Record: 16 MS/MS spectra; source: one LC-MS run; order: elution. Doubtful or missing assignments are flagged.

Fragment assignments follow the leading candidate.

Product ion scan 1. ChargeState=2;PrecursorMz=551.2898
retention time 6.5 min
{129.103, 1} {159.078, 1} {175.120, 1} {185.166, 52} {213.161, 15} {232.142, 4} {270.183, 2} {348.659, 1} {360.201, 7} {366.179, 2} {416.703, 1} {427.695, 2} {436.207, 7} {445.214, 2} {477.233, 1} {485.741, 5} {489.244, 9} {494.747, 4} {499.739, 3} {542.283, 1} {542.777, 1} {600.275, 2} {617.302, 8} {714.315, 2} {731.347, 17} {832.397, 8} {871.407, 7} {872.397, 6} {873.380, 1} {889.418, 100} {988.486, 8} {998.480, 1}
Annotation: internal GT (159.08), y1 (175.12), a2 (185.17), b2 (213.16), y2 (232.14), b3 (270.18), y3 (360.20), y6(2+) (366.18), y7(2+) (416.70), y8-18(2+) (436.21), y8(2+) (445.21), y9-18(2+) (485.74), y4 (489.24), y9(2+) (494.75), p-18(2+) (542.28), p-17(2+) (542.78), y5-17 (600.28), y5 (617.30), y6-17 (714.32), y6 (731.35), y7 (832.40), y8-18 (871.41), y8-17 (872.40), y8 (889.42), y9 (988.49)
Assignment: LVGTNQEQGR
Chance of being right: 99%
Chemical formula: C44H76N16O17
Source protein: Succinate--CoA ligase [ADP-forming] subunit beta (sucC, A0A8S0WFY4)
Protein's organism: Acididesulfobacillus acetoxydans

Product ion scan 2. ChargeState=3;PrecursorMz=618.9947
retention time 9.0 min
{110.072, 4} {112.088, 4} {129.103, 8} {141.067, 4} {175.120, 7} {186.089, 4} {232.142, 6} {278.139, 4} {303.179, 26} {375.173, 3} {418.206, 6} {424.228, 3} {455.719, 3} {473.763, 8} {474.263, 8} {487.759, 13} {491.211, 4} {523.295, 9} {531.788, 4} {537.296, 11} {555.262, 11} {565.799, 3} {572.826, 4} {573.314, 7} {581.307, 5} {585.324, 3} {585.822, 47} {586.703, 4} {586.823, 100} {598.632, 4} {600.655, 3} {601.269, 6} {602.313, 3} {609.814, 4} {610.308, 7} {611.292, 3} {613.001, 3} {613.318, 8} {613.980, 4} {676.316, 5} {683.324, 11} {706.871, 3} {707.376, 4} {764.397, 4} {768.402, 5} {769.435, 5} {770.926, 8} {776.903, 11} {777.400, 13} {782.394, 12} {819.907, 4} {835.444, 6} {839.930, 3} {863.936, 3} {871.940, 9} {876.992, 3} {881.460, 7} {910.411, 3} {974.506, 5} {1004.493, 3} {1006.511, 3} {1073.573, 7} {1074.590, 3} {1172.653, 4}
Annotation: immonium H (110.07), immonium R-17 (112.09), y1 (175.12), b3 (186.09), y4(2+) (278.14), y2 (303.18), y3 (418.21), b9(2+) (487.76), b10(2+) (537.30), y4 (555.26), b11(2+) (586.82), p-17(3+) (613.32), y5 (683.32), y11(2+) (706.87), y11(2+) M+1 (707.38), y12(2+) (770.93), b14(2+) (776.90), b14(2+) M+1 (777.40), y6 (782.39), y13(2+) (835.44), y7 (881.46), b9 (974.51), b10 (1073.57), b11 (1172.65)
Assignment: GGAEKERFVVVQHDQR
Chance of being right: 99%
Chemical formula: C79H127N27O25
Source protein: CRISPR type III-associated RAMP protein Cmr6 (DEACI_0428, A0A8S0X0X0)
Protein's organism: Acididesulfobacillus acetoxydans

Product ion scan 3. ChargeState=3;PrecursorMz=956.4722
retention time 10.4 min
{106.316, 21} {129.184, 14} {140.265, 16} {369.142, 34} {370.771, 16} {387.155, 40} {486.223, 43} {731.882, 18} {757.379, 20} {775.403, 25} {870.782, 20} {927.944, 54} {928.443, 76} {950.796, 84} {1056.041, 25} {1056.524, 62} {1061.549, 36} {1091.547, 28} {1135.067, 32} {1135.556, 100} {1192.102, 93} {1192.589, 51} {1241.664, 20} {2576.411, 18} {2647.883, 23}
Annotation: b3-18 (369.14), b3 (387.16), b4 (486.22), b7 (757.38), y8 (775.40), y20(2+) (927.94), y20(2+) M+1 (928.44), p-17(3+) (950.80), y23(2+) (1056.04), y11 (1061.55), y24(2+) (1091.55), y25(2+) (1135.07)
Assignment: EEQVLSAGAKPSAGSEAGHGQTGVTGSQAR
Chance of being right: 90%
Chemical formula: C116H191N39O46
Source protein: Ribonucleoside-diphosphate reductase (DEACI_0682, A0A8S0VVS0)
Protein's organism: Acididesulfobacillus acetoxydans

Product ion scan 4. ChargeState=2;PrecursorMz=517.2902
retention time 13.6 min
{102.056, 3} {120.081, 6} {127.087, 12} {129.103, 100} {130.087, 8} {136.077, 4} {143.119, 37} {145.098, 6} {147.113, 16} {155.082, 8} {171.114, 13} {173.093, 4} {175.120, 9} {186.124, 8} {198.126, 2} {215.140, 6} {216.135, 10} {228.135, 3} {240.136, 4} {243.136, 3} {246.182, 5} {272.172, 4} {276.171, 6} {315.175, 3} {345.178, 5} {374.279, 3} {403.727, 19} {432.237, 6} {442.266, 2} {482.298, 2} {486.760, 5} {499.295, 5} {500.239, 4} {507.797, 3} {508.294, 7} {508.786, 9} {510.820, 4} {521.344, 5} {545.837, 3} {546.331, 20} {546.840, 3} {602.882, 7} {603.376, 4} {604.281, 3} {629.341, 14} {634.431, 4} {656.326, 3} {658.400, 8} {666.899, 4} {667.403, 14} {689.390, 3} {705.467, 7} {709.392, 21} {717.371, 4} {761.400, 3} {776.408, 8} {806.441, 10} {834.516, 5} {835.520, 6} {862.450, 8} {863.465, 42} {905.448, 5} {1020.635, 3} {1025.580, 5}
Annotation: y1-18 (129.10), y1-17 (130.09), immonium Y (136.08), a2 (143.12), y1 (147.11), b2 (171.11), b3 (228.14), y7(2+) (403.73), y8(2+) (432.24), y4-17 (442.27), y5 (546.33), y6 (709.39), y7 (806.44), y8 (863.47)
Assignment: AVGPYSQAIK
Chance of being right: 99%
Chemical formula: C47H76N12O14
Source protein: Endoribonuclease L-PSP/chorismate mutase-like (DEACI_0164, A0A8S0W1M1)
Protein's organism: Acididesulfobacillus acetoxydans
Apparently also in the isolation window: SKELAGKEALFKVK (3+), giving b2 (216.14), y2 (246.18), b3 (345.18), y3 (374.28), y4 (521.34), y5 (634.43), y6 (705.47), y7 (834.52)

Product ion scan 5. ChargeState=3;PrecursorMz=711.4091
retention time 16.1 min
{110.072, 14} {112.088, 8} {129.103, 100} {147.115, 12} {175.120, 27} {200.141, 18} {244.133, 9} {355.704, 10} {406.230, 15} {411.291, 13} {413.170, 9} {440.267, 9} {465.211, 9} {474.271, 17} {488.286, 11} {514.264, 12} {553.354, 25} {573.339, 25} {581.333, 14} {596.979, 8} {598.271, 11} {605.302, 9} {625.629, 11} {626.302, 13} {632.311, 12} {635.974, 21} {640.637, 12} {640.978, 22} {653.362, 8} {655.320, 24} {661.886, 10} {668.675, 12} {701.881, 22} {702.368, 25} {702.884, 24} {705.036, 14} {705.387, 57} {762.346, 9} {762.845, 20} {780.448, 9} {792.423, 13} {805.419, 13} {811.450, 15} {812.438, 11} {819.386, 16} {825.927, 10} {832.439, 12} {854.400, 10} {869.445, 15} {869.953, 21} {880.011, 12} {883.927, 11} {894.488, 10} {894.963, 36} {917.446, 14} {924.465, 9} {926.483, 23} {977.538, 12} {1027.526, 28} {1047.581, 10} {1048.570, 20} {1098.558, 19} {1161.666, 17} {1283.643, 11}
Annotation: immonium H (110.07), immonium R-17 (112.09), y1 (175.12), y6(2+) (355.70), y7(2+) (406.23), y4 (474.27), y9(2+) (514.26), b11(2+) (553.35), y5 (573.34), y11-17(2+) (605.30), b15(2+) (780.45), y7 (811.45), y8 (926.48), y9 (1027.53), y10 (1098.56), y12 (1283.64)
Assignment: RPIKIAGIGQATDTHVVAER
Chance of being right: 90%
Chemical formula: C92H158N30O28
Source protein: Non-specific lipid-transfer protein (DEACI_1605, A0A8S0WFD8)
Protein's organism: Acididesulfobacillus acetoxydans

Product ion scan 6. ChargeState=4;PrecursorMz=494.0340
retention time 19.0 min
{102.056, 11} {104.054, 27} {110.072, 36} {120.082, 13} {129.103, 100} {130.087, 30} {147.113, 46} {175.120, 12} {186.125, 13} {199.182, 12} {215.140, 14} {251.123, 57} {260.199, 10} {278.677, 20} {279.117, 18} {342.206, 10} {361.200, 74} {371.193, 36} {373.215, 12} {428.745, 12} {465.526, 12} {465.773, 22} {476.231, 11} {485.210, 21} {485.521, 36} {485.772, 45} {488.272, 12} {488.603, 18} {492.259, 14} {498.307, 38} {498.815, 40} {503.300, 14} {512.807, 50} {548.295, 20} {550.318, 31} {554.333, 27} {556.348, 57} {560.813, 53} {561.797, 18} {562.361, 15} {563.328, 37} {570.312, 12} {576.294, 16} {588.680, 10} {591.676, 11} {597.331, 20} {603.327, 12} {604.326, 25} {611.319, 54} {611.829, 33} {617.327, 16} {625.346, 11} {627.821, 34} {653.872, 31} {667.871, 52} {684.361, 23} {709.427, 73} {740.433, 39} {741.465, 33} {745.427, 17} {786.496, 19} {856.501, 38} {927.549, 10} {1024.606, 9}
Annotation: y1-18 (129.10), y1-17 (130.09), y1 (147.11), y6(2+) (278.68), y10(3+) (342.21), y18(4+) (465.53), y18(4+) M+1 (465.77), y10(2+) (512.81), y16(3+) (550.32), y6 (556.35), y11(2+) (563.33), y8 (741.47), y9 (927.55), y10 (1024.61)
Assignment: NPIGRNPVTPWGKPALGAK
Chance of being right: 90%
Chemical formula: C90H145N27O23
Source protein: Large ribosomal subunit protein uL2 (rplB, A0A8S0WLR4)
Protein's organism: Acididesulfobacillus acetoxydans

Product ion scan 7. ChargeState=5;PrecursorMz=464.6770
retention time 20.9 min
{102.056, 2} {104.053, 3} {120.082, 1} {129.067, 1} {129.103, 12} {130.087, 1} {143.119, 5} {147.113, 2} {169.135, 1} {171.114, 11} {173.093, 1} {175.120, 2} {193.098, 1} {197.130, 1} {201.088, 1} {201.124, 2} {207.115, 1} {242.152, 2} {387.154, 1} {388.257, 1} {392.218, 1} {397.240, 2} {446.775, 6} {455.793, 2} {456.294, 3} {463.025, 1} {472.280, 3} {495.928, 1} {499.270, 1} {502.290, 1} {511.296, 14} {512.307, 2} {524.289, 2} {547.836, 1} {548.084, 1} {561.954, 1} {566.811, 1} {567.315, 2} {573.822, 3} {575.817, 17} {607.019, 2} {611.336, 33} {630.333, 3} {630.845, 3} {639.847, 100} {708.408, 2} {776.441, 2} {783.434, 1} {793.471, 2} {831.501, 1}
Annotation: immonium E (102.06), immonium M (104.05), y1-18 (129.10), y1-17 (130.09), y1 (147.11), y7(2+) (392.22), y4 (472.28), y16(3+) (607.02), y7 (783.43)
Assignment: MKIKPLDDRVLVKPVDPVEK
Chance of being right: 60%

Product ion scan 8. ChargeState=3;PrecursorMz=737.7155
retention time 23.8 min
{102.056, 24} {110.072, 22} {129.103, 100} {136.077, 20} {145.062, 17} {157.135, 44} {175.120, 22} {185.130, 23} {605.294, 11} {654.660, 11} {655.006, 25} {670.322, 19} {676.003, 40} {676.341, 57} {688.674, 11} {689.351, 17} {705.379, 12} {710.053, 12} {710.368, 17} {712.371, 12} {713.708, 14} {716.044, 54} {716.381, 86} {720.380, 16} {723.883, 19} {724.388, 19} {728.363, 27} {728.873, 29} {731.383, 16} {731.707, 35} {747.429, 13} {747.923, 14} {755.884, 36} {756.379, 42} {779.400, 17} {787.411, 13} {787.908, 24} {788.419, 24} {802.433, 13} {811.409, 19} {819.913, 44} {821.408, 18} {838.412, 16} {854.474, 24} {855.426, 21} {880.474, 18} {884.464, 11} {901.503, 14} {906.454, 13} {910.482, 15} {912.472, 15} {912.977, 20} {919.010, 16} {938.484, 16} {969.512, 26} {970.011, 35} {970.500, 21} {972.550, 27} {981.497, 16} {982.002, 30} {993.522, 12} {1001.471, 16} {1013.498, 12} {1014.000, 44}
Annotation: immonium E (102.06), immonium H (110.07), y1-18 (129.10), b2 (145.06), p-18(3+) (731.71), y15(2+) (747.43), y8 (802.43), y17(2+) (854.47), y9 (901.50), y18-17(2+) (910.48), y18(2+) (919.01), y19(2+) (969.51), y19(2+) M+1 (970.01), y10 (972.55)
Assignment: SGETEDVTLAHVAVATNAGQIK
Chance of being right: 90%
Other contenders: ALSDGKQSLTPENFRLM(ox)MR selected as M+1, 5%
Chemical formula: C93H155N27O35
Source protein: Enolase (eno, A0A8S0W6A8)
Protein's organism: Acididesulfobacillus acetoxydans

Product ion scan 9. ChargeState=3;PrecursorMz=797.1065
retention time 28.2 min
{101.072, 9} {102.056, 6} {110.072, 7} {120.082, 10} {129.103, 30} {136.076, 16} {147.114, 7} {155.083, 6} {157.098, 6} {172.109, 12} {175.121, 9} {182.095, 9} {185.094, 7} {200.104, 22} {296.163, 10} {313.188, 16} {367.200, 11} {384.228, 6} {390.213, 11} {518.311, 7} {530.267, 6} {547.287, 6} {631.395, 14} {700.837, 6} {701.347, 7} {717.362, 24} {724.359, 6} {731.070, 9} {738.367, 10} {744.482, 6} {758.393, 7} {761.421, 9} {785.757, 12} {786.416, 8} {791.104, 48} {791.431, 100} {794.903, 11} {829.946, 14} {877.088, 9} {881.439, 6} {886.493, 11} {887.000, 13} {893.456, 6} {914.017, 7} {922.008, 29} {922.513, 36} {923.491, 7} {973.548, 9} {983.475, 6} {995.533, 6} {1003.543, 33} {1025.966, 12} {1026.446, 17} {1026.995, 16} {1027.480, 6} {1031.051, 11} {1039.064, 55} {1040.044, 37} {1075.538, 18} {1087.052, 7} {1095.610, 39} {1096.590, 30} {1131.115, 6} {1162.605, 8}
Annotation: a1 (101.07), immonium Y (136.08), a2 (172.11), y1 (175.12), b2-18 (182.10), b2 (200.10), b3-17 (296.16), b3 (313.19), b4-17 (367.20), b4 (384.23), y4 (390.21), y5 (518.31), b5-17 (530.27), b5 (547.29), y6 (631.40), y7 (744.48), p-18(3+) (791.10), p-17(3+) (791.43), y15(2+) (829.95), y16(2+) (886.49), y16(2+) M+1 (887.00), y17(2+) (922.01), y17(2+) M+1 (922.51), y9 (973.55), y18(2+) (1003.54), y19(2+) (1039.06), y20(2+) (1095.61), y21(2+) (1131.12)
Assignment: QAIAYALNRQGMVNDILKGTGR
Chance of being right: 99%
Chemical formula: C102H173N33O31S
Source protein: Oligopeptide-binding protein AppA (DEACI_0156, A0A8S0X2W0)
Protein's organism: Acididesulfobacillus acetoxydans

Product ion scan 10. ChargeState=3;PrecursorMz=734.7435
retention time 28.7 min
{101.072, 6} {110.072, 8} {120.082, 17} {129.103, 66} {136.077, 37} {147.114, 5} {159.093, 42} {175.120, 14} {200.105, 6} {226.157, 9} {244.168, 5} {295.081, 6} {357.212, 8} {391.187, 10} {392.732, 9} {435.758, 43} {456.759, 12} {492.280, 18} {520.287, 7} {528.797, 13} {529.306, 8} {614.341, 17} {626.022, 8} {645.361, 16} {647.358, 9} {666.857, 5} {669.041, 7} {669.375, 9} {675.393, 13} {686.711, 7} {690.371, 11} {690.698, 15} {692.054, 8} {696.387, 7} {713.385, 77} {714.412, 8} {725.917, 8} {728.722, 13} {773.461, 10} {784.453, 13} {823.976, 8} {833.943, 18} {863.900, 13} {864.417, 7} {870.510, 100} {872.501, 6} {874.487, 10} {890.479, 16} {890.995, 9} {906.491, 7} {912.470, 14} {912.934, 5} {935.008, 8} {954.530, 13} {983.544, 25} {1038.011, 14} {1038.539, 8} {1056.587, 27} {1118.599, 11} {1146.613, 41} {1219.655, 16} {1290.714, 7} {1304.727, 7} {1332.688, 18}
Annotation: immonium Q (101.07), immonium F (120.08), immonium Y (136.08), immonium W (159.09), y1 (175.12), internal AQ (200.11), internal PK (226.16), b6(2+) (357.21), b7(2+) (392.73), y7(2+) (435.76), b8(2+) (456.76), b9(2+) (492.28), y8-17(2+) (520.29), y8(2+) (528.80), b5 (614.34), y5 (645.36), b11(2+) (666.86), b6-17 (696.39), p-18(3+) (728.72), y6 (773.46), b7 (784.45), y7 (870.51), b9 (983.54), y8 (1056.59), b10 (1146.61), y9 (1219.66), y10 (1290.71), b11 (1332.69)
Assignment: RFPNVVAQAYWPKEEVLR
Chance of being right: 90%
Chemical formula: C103H156N28O26
Source protein: Polymerase beta nucleotidyltransferase domain-containing protein (DEACI_0636, A0A8S0XV38)
Protein's organism: Acididesulfobacillus acetoxydans

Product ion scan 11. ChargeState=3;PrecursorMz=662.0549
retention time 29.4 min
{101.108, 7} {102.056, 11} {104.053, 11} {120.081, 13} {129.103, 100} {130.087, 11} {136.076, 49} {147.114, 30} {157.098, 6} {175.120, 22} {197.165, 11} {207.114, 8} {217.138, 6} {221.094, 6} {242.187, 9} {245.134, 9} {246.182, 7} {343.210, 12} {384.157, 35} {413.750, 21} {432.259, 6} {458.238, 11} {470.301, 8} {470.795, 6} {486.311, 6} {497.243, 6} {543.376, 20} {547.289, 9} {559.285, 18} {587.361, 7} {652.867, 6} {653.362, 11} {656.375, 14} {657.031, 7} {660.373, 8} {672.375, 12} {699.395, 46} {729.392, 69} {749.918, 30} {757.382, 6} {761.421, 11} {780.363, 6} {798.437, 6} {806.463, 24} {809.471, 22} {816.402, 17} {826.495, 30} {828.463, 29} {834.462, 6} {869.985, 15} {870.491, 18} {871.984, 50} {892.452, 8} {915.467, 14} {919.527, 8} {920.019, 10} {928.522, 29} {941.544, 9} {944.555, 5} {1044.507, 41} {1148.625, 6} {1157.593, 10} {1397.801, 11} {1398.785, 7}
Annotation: a1 (101.11), immonium E (102.06), immonium M (104.05), y1-18 (129.10), y1-17 (130.09), y1 (147.11), b2 (242.19), y2 (246.18), internal ERTA (458.24), b4 (486.31), b5 (587.36), p-17(3+) (656.38), y13(2+) (699.40), y14(2+) (749.92), y15(2+) (806.46), y8-17 (828.46), b15(2+) (834.46), b16(2+) (869.99), b16(2+) M+1 (870.49), y16(2+) (871.98), b17(2+) (919.53), y17-17(2+) (920.02), y17(2+) (928.52), y9 (944.56)
Assignment: KLMLTPEQVVERTAAAVK
Chance of being right: 99%
Chemical formula: C87H154N24O26S
Source protein: 2-isopropylmalate synthase (leuA, A0A8S0XXB5)
Protein's organism: Acididesulfobacillus acetoxydans

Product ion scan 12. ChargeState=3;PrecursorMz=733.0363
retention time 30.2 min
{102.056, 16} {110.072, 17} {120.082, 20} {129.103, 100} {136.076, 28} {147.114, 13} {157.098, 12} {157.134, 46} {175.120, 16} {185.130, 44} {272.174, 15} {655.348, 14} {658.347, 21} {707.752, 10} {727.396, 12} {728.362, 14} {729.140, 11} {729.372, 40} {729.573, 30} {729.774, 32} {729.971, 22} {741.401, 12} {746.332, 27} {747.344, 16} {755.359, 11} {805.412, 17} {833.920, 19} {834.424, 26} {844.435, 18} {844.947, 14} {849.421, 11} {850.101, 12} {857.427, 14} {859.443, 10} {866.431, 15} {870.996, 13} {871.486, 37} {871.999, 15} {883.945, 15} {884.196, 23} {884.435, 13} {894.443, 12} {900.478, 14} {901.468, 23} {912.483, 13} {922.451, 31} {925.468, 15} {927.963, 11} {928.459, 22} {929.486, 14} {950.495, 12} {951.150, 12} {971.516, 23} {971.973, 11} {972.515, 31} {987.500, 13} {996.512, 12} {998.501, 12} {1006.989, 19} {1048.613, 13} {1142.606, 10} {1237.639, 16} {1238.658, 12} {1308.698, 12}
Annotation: immonium E (102.06), y1-18 (129.10), immonium Y (136.08), y1 (147.11), a2 (157.13), b2 (185.13), y6 (755.36), y16(2+) (805.41), y17(2+) (833.92), b19-18(2+) (834.42), y8 (925.47), y19(2+) (927.96), y19(2+) M+1 (928.46), y9 (996.51), y21(2+) (1006.99), y12 (1237.64), y13 (1308.70)
Assignment: ALASGMGETAAGALAAVDKSYDK
Chance of being right: 90%
Chemical formula: C93H153N25O34S
Source protein: 2,3-bisphosphoglycerate-independent phosphoglycerate mutase (gpmI, A0A8S0X310)
Protein's organism: Acididesulfobacillus acetoxydans

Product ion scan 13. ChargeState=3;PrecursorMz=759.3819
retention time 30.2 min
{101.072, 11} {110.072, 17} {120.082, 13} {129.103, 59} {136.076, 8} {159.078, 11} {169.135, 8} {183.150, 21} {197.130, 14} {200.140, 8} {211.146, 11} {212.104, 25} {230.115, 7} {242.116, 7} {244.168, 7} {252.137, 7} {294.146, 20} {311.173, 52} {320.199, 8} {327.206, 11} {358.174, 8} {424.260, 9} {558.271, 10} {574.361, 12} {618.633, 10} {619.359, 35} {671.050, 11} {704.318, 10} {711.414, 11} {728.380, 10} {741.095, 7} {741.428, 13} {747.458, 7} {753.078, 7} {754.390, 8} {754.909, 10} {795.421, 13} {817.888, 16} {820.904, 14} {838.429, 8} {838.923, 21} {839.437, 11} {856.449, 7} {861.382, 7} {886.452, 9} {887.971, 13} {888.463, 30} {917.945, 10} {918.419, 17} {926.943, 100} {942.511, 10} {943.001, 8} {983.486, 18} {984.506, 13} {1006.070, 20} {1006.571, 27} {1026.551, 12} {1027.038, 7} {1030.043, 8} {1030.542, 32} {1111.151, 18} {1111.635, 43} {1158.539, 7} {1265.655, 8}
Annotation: immonium H (110.07), immonium F (120.08), b2 (212.10), b3-17 (294.15), b3 (311.17), b4 (424.26), y5 (574.36), y6 (711.41), y14(2+) (820.90), y16-18(2+) (917.95), y16-17(2+) (918.42), y16(2+) (926.94), y17(2+) (983.49), y8-18 (1026.55)
Assignment: NPVIPDASGHDEWFHKLNSL
Chance of being right: 90%
Chemical formula: C103H150N28O31
Source protein: Uncharacterized protein (DEACI_1915, A0A8S0WY30)
Protein's organism: Acididesulfobacillus acetoxydans

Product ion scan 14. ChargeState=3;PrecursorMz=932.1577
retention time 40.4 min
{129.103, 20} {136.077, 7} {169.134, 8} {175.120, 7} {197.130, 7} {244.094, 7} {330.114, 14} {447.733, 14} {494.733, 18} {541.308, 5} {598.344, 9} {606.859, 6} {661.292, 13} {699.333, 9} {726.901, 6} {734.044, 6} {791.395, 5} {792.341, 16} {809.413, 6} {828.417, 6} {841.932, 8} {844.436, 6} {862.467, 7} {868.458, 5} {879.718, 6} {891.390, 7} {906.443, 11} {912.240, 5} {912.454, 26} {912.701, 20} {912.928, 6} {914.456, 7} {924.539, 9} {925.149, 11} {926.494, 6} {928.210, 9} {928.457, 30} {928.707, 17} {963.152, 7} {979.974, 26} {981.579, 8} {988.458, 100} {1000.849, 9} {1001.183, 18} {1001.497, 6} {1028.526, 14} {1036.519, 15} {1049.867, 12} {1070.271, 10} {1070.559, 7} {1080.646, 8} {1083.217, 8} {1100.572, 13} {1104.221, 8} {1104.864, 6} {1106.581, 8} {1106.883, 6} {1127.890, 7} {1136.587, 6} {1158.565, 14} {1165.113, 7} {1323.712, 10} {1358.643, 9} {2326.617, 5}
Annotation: y1 (175.12), y9(2+) (494.73), b11(2+) (598.34), y6 (661.29), y15-18(2+) (791.40), y7 (792.34), b9 (981.58), y9 (988.46), b10 (1080.65), y11 (1158.57), y13 (1358.64)
Assignment: IARLLDELGVDQIEAGIPVMGGDEQR
Chance of being right: 90%
Chemical formula: C119H200N34O41S
Source protein: 2-isopropylmalate synthase 2 (DEACI_2848, A0A8S0VXX2)
Protein's organism: Acididesulfobacillus acetoxydans

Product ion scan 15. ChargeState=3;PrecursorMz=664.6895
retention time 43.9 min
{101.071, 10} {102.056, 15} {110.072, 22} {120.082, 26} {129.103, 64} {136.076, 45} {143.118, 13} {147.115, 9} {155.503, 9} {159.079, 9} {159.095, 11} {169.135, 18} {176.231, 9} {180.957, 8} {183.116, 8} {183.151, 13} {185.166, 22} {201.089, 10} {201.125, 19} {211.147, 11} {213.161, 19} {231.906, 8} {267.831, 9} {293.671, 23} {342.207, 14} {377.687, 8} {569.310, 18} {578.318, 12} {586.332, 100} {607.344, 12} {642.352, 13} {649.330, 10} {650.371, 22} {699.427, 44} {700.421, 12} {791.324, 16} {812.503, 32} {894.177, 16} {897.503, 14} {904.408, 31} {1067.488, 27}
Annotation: immonium E (102.06), immonium Y (136.08), internal LP-28 (183.15), internal LP (211.15), y5(2+) (293.67), y5-17 (569.31), y5 (586.33), y6 (699.43), b7 (791.32), y7 (812.50), b8 (904.41), b9 (1067.49)
Assignment: TPADENYLYLLLPVRTN
Chance of being right: 90%
Chemical formula: C91H142N22O28
Source protein: Beta sliding clamp (DEACI_0452, A0A8S0VVM9)
Protein's organism: Acididesulfobacillus acetoxydans

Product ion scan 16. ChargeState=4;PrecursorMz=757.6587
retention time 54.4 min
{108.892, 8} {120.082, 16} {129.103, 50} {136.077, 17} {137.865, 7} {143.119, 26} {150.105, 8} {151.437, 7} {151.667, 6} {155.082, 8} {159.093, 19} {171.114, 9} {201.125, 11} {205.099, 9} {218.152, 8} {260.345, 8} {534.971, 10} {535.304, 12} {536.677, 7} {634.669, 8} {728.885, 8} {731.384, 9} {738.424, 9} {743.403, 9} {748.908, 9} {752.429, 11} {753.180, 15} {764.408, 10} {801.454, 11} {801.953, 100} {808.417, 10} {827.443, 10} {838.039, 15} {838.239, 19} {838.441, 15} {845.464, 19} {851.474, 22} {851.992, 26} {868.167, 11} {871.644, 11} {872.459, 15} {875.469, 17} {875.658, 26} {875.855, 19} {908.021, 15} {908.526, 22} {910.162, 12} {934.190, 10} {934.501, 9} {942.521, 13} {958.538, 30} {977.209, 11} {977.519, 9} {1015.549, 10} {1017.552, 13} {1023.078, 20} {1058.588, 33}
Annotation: immonium F (120.08), y1-18 (129.10), immonium Y (136.08), y2-17 (201.13), b2 (205.10), y2 (218.15), y14(3+) (534.97), y14(3+) M+1 (535.30), y14(2+) (801.95), y15(2+) (851.47), y16(2+) (908.02), y16(2+) M+1 (908.53), y17(2+) (958.54), y18(2+) (1023.08), y19(2+) (1058.59)
Assignment: FGPYGGAYVAETLVPVLREVEKAYAEAK
Chance of being right: 90%
Chemical formula: C141H215N33O41
Source protein: Tryptophan synthase beta chain (trpB, A0A8S0VXM0)
Protein's organism: Acididesulfobacillus acetoxydans

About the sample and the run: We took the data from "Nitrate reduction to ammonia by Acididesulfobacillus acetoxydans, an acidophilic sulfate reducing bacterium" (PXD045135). Taxon: Acididesulfobacillus acetoxydans. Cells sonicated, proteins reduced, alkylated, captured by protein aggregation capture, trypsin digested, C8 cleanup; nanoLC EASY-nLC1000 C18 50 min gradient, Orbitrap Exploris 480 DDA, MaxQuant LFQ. Sample conditions: strain: DSM 29876; material: cells; medium: anoxic basal medium with glycerol and yeast extract; time: mid-exponential phase; treatment: sulfate as electron acceptor (20 mM sulfate). The digesting enzyme was trypsin. The measurements used Orbitrap Exploris 480 as the mass spectrometer and HCD for fragmentation.